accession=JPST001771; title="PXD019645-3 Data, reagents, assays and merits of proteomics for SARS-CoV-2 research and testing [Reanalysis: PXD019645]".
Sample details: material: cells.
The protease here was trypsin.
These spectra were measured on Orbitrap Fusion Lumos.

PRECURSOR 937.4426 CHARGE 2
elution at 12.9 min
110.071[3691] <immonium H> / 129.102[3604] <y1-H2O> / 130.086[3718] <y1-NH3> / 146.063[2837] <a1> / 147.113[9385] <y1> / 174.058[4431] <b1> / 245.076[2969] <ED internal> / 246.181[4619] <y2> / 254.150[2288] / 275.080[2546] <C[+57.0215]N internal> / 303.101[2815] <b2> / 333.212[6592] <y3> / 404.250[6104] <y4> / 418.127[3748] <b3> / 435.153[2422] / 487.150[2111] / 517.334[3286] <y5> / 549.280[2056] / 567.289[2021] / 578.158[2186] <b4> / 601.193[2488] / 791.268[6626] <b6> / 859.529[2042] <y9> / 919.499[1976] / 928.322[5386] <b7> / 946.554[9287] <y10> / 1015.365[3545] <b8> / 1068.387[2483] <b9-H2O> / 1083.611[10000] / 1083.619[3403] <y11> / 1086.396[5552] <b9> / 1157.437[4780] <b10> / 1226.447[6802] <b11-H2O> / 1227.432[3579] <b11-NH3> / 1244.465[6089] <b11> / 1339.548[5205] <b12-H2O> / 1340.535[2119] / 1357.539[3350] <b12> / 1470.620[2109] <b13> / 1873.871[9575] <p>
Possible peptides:
1. [+42.0106]-MEDC[+57.0215]NVHSAASILASVK (confidence 0.99)
Chemical formula: C77H128N22O28S2 | Precursor error: -0.2 ppm | Order not shown by the fragments: N5-V6